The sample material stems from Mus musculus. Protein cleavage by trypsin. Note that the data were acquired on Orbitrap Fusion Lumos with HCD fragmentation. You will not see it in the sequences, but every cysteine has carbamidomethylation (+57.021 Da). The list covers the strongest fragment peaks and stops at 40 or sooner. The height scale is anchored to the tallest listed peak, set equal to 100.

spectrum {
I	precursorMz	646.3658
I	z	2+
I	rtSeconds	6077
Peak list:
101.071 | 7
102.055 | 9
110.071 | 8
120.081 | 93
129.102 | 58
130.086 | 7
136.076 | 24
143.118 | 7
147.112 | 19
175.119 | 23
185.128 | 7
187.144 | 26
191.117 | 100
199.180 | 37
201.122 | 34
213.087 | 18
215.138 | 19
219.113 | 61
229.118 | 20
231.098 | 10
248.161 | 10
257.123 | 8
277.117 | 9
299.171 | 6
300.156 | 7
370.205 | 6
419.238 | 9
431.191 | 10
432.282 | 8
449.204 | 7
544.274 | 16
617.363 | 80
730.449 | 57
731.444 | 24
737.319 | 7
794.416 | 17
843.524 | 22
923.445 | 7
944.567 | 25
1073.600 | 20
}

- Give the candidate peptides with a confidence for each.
  AFETLLGQALTK (99%)

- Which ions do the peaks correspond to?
  101.071 [Imm-Q], 102.055 [Imm-E], 120.081 [Imm-F], 129.102 [y1-H2O], 130.086 [y1-NH3], 147.112 [y1], 185.128 [int(AL)], 187.144 [int(TL-CO)], 191.117 [a2], 213.087 [int(ET-H2O)], 215.138 [int(TL)], 219.113 [b2], 231.098 [int(ET)], 248.161 [y2], 257.123 [int(GQA)], 277.117 [int(FE)], 299.171 [int(LGQ)], 431.191 [b4-H2O], 432.282 [y4], 449.204 [b4], 544.274 [b5-H2O], 617.363 [y6], 730.449 [y7], 843.524 [y8], 944.567 [y9], 1073.600 [y10]

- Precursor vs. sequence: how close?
  Calculation gives m/z 646.3665, hence an error of -1.0 ppm.

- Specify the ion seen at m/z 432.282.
  Peak m/z 432.282 -> y4: the last 4 residues (ALTK), charge 1+.